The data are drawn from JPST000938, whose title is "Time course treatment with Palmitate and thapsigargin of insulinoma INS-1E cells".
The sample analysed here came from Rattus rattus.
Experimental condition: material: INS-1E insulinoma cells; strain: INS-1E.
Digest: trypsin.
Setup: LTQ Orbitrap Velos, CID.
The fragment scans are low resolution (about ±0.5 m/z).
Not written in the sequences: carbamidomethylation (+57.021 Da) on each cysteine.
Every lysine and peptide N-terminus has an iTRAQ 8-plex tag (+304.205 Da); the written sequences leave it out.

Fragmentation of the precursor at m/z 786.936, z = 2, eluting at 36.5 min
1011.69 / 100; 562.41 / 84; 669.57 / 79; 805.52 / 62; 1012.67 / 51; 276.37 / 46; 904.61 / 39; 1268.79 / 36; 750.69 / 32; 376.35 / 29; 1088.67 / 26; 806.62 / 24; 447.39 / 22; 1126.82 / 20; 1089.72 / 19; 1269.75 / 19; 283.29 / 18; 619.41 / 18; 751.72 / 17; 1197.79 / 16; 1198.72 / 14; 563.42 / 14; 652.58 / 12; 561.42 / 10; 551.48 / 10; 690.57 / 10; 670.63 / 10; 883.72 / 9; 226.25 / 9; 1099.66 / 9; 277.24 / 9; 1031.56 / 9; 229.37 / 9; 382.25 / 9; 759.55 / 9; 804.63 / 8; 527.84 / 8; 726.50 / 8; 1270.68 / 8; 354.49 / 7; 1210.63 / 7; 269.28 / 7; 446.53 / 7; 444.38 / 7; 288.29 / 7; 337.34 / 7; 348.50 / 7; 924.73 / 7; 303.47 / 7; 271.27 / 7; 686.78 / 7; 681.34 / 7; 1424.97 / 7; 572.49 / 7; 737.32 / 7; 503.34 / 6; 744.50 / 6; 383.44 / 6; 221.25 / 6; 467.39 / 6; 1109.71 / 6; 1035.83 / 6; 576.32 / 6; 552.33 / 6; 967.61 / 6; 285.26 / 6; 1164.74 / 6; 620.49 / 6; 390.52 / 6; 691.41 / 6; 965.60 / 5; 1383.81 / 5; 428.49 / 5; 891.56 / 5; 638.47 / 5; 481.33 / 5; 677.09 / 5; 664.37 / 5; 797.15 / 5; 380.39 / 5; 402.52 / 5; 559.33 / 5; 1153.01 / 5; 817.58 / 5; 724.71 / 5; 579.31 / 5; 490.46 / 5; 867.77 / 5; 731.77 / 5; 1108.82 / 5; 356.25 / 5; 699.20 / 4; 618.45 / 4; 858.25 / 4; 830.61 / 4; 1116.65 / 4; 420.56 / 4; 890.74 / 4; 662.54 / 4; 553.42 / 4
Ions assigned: y2 = 288.29; y4 = 444.38; y5 = 572.49; y6 = 669.57; y8 = 883.72; y10 = 1011.69; y11 = 1126.82; y12 = 1197.79; b1 = 376.35; b2 = 447.39; b3 = 562.41; b4 = 619.41; b5 = 690.57; b6 = 805.52; b7 = 904.61; y2-NH3 = 271.27; y6-NH3 = 652.58; y11-NH3 = 1109.71; b11-NH3 = 1268.79; a5 = 662.54; b3 13C = 563.42; b4 13C = 620.49; y6 13C = 670.63; b5 13C = 691.41; b6 13C = 806.62; y10 13C = 1012.67; y12 13C = 1198.72; b11-NH3 13C = 1269.75
Potential peptides:
1. AAN[+0.9840]GADVPQGVIR | 0.98
Calculated monoisotopic mass: 1571.8574 Da
Intensity explained: 56%
Bonds covered: 10 of 12
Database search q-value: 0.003
From protein: Rho GTPase-activating protein 18 (Arhgap18, A6JPF6)
Protein positions: 570-582
Observed mass: 1571.857 Da
Stretches of unproven order: G10-V11, I12-R13